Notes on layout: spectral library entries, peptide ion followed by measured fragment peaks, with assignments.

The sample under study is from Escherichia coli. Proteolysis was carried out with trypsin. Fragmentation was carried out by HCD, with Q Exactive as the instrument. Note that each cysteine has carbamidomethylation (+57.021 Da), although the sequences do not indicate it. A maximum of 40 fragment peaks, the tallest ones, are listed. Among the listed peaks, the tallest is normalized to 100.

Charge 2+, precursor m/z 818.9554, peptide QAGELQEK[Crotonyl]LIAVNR
101.071 : 8.8 = a(1); 102.055 : 12.7 = immonium E; 152.107 : 20.8;
154.097 : 10.6; 155.082 : 19.3; 172.109 : 21.8 = a(2);
175.119 : 21.2 = y(1); 182.093 : 18.3 = b(2)-H2O; 183.077 : 10.2 = b(2)-NH3;
187.072 : 62.5 = GE internal; 200.103 : 22.6 = b(2); 242.150 : 10.5 = LQ internal;
258.108 : 16.1 = QE internal; 272.136 : 11.0 = y(2)-NH3; 289.162 : 45.7 = y(2);
300.155 : 15.5 = GEL internal; 368.157 : 20.6 = b(4)-H2O; 369.140 : 44.4 = b(4)-NH3;
371.194 : 13.7 = ELQ internal; 386.168 : 15.2 = b(4); 388.229 : 32.0 = y(3);
436.219 : 10.5 = QEK[Crotonyl]-H2O internal; 437.206 : 10.1; 454.229 : 14.2 = QEK[Crotonyl] internal;
459.268 : 100.0 = y(4); 481.241 : 9.1 = b(5)-H2O; 482.224 : 19.2 = b(5)-NH3;
499.250 : 7.6 = b(5); 572.352 : 56.9 = y(5); 685.436 : 52.0 = y(6);
739.326 : 16.8 = b(7)-NH3; 801.441 : 11.7; 809.949 : 70.2 = p-H2O^2;
881.558 : 46.6 = y(7); 1010.600 : 61.7 = y(8); 1121.636 : 15.0 = y(9)-NH3;
1138.661 : 49.6 = y(9); 1251.747 : 31.3 = y(10); 1380.773 : 7.8;
1437.814 : 30.3 = y(12)
Confidence: 99%

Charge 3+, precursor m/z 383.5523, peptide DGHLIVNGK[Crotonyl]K
104.053 : 8.3; 110.072 : 24.0 = immonium H; 112.087 : 2.2;
112.112 : 6.3; 129.102 : 12.5 = y(1)-H2O; 130.087 : 6.0 = y(1)-NH3;
147.113 : 12.1 = y(1); 152.107 : 100.0; 169.134 : 14.3;
175.119 : 14.0; 194.115 : 2.1; 195.088 : 4.1 = GH internal;
197.127 : 3.2; 237.126 : 2.0; 251.150 : 3.7 = HL internal;
254.150 : 6.4 = GK[Crotonyl] internal; 254.648 : 21.6; 275.077 : 2.1;
292.105 : 5.9 = b(3)-H2O; 310.115 : 63.5 = b(3); 334.709 : 24.5;
343.235 : 7.8 = y(2); 368.194 : 13.8 = NGK[Crotonyl] internal; 375.236 : 6.8;
378.178 : 5.0; 393.251 : 5.3; 395.204 : 11.2 = a(4);
400.256 : 18.0 = y(3); 405.189 : 2.0 = b(4)-H2O; 423.199 : 58.8 = b(4);
437.212 : 9.0; 497.271 : 19.9 = y(4)-NH3; 508.288 : 6.3 = a(5);
514.298 : 25.1 = y(4); 536.284 : 29.1 = b(5); 571.356 : 4.3;
613.365 : 4.2 = y(5); 628.377 : 5.6; 633.334 : 6.8;
654.358 : 4.6
Confidence: 99%